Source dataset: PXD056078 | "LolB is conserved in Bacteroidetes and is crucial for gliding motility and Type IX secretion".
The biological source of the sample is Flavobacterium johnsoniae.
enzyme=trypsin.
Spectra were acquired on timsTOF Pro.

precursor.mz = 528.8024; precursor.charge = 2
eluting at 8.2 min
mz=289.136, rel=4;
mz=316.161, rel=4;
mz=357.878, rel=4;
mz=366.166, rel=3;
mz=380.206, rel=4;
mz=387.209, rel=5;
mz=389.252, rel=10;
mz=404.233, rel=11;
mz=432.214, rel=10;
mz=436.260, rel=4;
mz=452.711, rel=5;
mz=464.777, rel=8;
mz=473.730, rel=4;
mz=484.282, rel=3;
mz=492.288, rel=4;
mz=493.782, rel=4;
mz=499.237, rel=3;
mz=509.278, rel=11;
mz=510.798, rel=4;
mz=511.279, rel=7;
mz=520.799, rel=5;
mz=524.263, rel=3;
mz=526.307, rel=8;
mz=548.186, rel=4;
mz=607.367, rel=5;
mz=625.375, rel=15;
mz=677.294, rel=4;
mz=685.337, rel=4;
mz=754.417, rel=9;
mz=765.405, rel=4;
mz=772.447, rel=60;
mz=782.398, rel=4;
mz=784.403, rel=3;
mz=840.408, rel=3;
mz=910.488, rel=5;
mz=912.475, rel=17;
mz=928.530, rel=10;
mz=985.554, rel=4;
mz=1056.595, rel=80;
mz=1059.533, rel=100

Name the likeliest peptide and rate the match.
AGGVFVHNKK
Confidence: 0.99

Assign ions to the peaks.
380.206 int. HNK; 389.252 y3; 436.260 y7++; 464.777 y8++; 509.278 y4-NH3; 526.307 y4; 625.375 y5; 772.447 y6; 782.398 b8; 910.488 b9; 928.530 y8; 985.554 y9; 1056.595 prec

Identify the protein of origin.
Probable membrane transporter protein (SAMN05444388_101439, A0A1M5GJ90), residues 56 to 65; it is shared, with other genes numbering 1.

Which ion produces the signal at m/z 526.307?
At m/z 526.307 the ion is y4, which denotes the last 4 residues (HNKK), charge 1+.

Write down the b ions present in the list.
b8 and b9.

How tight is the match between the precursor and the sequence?
The calculated m/z is 528.8011, so the error is +2.5 ppm.